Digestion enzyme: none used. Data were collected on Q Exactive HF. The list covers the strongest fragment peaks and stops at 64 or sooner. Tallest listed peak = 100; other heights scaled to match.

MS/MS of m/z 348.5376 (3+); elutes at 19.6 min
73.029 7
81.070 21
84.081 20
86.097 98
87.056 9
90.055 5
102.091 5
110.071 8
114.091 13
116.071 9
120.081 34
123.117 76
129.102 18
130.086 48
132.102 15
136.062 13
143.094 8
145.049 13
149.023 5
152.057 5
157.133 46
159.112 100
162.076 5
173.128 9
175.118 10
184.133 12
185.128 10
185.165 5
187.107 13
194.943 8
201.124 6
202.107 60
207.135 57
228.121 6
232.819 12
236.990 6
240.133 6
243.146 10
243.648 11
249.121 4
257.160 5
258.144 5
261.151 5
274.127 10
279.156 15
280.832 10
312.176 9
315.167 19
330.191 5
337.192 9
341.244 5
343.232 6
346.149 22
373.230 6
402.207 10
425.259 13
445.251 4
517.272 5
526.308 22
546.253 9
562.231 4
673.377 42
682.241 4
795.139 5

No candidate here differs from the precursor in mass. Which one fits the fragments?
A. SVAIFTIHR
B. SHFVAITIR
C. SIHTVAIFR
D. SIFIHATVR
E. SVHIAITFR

Option A: SVAIFTIHR. b and y ions matched to peaks: 8 for A, 1 for B, 2 for C, 2 for D and 2 for E.

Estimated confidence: secure, 99%
Annotated peaks: {"y1": 175.12, "y2": 312.18, "y3": 425.26, "y4": 526.31, "y5": 673.38, "y5^2": 337.19, "b2": 187.11, "b3": 258.14, "b3-H2O": 240.13, "a2": 159.11, "imm L/I": 86.10, "imm H": 110.07, "imm F": 120.08}